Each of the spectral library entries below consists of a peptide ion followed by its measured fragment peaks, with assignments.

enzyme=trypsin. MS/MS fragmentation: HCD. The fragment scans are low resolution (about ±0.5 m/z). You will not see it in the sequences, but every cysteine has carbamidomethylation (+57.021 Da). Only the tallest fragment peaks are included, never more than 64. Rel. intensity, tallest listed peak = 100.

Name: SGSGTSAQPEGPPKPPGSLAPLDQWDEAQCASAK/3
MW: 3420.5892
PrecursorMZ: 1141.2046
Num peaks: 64
183.11 34
200.10 22 y2-H2O
204.03 44 a3
226.08 52
228.04 24
244.11 30
271.07 21 b4-H2O
284.04 26
305.15 21 y3
323.14 79
380.15 22
381.15 26
459.12 25 b6-H2O
494.14 22
495.16 28
512.26 21
513.11 21
523.23 21
530.10 45
536.19 39 y5
548.23 26 b7
565.19 26
606.21 73
622.29 21
640.16 33
658.18 53 b8-H2O
659.18 27
664.20 29 y6
676.21 35 b8
735.22 33 y7
748.42 25
809.72 33
845.40 39 y15^2+
846.24 25
864.34 57 y8
884.40 24 b10-H2O
902.46 48 b20^2+ or b10
979.39 64 y9
1058.48 24
1070.77 35
1071.38 36 y20^2+
1071.91 27
1100.56 30
1128.54 100
1129.48 42
1165.37 38 y10
1166.47 35 y10 iso1
1231.96 31 y23^2+
1232.51 27
1260.53 22 y24^2+
1261.54 28
1276.42 27 y11-NH3
1277.47 36
1293.46 53 y11
1294.54 31 y11 iso1
1373.52 63 y26^2+
1373.97 28
1374.58 92
1375.05 31
1408.53 27 y12
1409.57 26 y12 iso1
1618.64 77 y14
1619.59 43 y14 iso1
1620.69 23
Confidence: secure

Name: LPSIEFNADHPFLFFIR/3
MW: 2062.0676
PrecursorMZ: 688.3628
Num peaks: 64
157.02 14 y1-H2O
167.09 11
173.09 21
175.09 33 y1
183.17 8 a2
185.08 18
201.11 10
204.14 10
211.17 8 b2
215.10 5
217.05 11
235.06 5
243.16 6
245.04 11
280.11 29 b3-H2O
285.15 6
298.16 17 b3
304.10 7
330.13 13
332.06 13
351.07 12
358.12 8
373.11 7
393.14 13 b4-H2O
411.15 9 b4
427.09 10
435.18 7 y3
470.20 9 y7^2+
582.27 14 y4
585.16 6
591.09 6
596.87 8
598.85 7
670.85 12
695.37 15 y5
696.30 8 y5 iso1
714.23 5
745.32 10
762.33 9 y12^2+
762.84 7
812.94 5
816.36 7
817.94 12 y13-H2O^2+
826.86 10
827.34 10 y13^2+
842.46 15 y6
883.33 6 y14^2+
884.36 6
914.32 5
926.87 12 y15^2+
927.37 6
939.52 100 y7
940.00 5
940.49 44
953.44 7
1067.51 7
1068.46 7
1076.55 32 y8
1077.49 15 y8 iso1
1180.56 6
1191.49 10 y9
1262.59 10 y10
1376.57 8 y11
1523.71 6 y12
Confidence: secure

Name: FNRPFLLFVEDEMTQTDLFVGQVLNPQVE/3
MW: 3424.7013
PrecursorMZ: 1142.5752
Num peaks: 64
148.05 15 y1
185.10 19
186.01 17
199.04 14
212.98 20
226.05 100
247.10 19 y2
283.00 35
285.04 16
315.13 14
322.21 16
325.09 29
330.17 16
353.25 19
354.09 20
360.01 15
374.07 14
418.10 20 b3
437.10 14
443.31 14
455.02 27
460.94 26
472.18 52 y4
473.38 17 y4 iso1
487.22 19 a4
495.09 17
530.30 17
558.13 14
559.15 28
580.23 14
586.23 18 y5
594.80 19
602.15 17
613.19 16
614.20 16
633.09 16
634.26 15
662.31 14 b5
686.49 15
722.29 19
728.12 15
731.38 16
775.43 21 b6
800.24 18
872.61 14
888.46 42 b7
911.97 17
972.36 15
985.15 14 b16^2+
1029.48 14
1035.52 47 b8
1050.47 15
1065.62 15
1092.00 15
1105.49 14
1107.66 17
1134.54 37 b9
1163.85 23
1172.65 20 b19^2+
1263.64 19 b10
1378.44 29
1379.63 17
1413.14 14
1507.69 30 b12
Confidence: secure

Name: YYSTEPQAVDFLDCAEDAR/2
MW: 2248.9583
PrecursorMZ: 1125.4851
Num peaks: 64
171.11 14
175.09 12 y1
178.11 9
226.05 28
246.07 62 y2
246.99 9
297.06 25
298.10 9
299.11 52 a2
300.13 21
307.09 14
327.01 11 b2
343.14 35 y3-H2O
362.08 9
365.96 10
394.07 17
396.16 15 b3-H2O
397.07 12
445.07 8
463.09 8
490.23 9 y4
491.20 47
491.91 8
561.23 9 y5
584.09 10
586.24 9
598.25 10
602.17 10
630.16 10
658.21 9
662.85 8
691.74 17
692.25 32
705.77 15
721.18 54 y6
789.36 9
803.97 10 y14^2+
836.29 27 y7
856.87 10
867.33 8
913.77 9
947.80 17
949.32 30 y8
969.34 10
993.37 12
993.80 10
994.29 12
997.35 8
997.69 16
998.48 14
1053.36 15
1096.47 52 y9
1097.32 21 y9 iso1
1140.47 12
1211.37 50 y10
1212.38 41 y10 iso1
1310.50 40 y11
1311.57 10 y11 iso1
1381.47 33 y12
1382.62 14 y12 iso1
1606.69 100 y14
1607.62 37 y14 iso1
1607.98 16
1608.57 10
Confidence: secure

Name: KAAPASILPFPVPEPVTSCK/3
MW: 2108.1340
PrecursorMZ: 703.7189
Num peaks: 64
169.12 31
170.22 6
185.01 6
197.05 13
199.02 12
201.08 7
217.10 18
227.07 20
245.16 15
246.20 8
256.07 9
263.09 8
271.06 8 b3
280.01 6
307.10 10 y2
311.05 6
341.06 7
342.01 6
346.16 10 y6^2+
351.05 10 b4-NH3
367.08 9
376.64 13 b8^2+
394.13 19 y3
413.06 6
423.14 7
425.20 9 b9^2+
428.18 6
453.20 6
459.19 11 y8^2+
477.17 11 y4-H2O
495.10 23 y4
496.25 8 y4 iso1
508.26 7 b6-H2O
526.20 14 b6
527.18 10
563.38 6
593.95 6
595.86 15
621.30 9 b7-H2O
639.30 21 b7
639.76 6
640.26 10
673.29 14 y6-H2O
686.21 8
691.33 100 y6
692.26 15 y6 iso1
725.28 8
726.26 7
736.36 7
752.44 37 b8
753.35 13 b8 iso1
802.27 8 y7-H2O
883.63 7
899.41 6 y8-H2O
917.45 99 y8
918.37 25 y8 iso1
919.41 7
968.58 8
996.50 56 b10
997.56 16 b10 iso1
999.30 6
1016.40 6 y9
1113.42 11 y10
1114.35 7 y10 iso1
Confidence: secure

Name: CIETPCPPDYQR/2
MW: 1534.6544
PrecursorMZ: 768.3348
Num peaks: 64
129.03 8
132.99 16 a1
140.08 6
161.04 10
166.05 7
175.03 8 y1
195.11 9
199.96 7
202.93 19
210.05 10
213.09 10
226.15 15
229.01 9
229.95 8
230.91 15
231.24 8
240.06 11
246.09 88 a2
247.10 7
257.03 9 b2-NH3
258.08 22
274.07 40 b2
276.14 6
282.16 8
310.13 10
339.55 7
375.01 13 a3
381.06 6
385.09 13 b3-H2O
387.00 6
394.15 6
401.03 8
403.09 26 b3
466.15 25 y3
467.00 7 y3 iso1
473.81 6
502.04 8
520.15 9
528.28 13
529.16 7
559.13 12
560.00 9
570.01 9
581.18 7 y4
633.22 6
638.22 12
656.31 100
657.31 51
678.23 13 y5
734.27 8
758.22 16
775.30 43 y6
777.35 7
865.39 8
881.41 33
882.73 7
1032.37 87 y8
1033.37 47 y8 iso1
1089.38 15
1133.45 9 y9
1134.35 12
1244.44 11 y10-H2O
1262.53 34 y10
1263.45 16 y10 iso1
Confidence: secure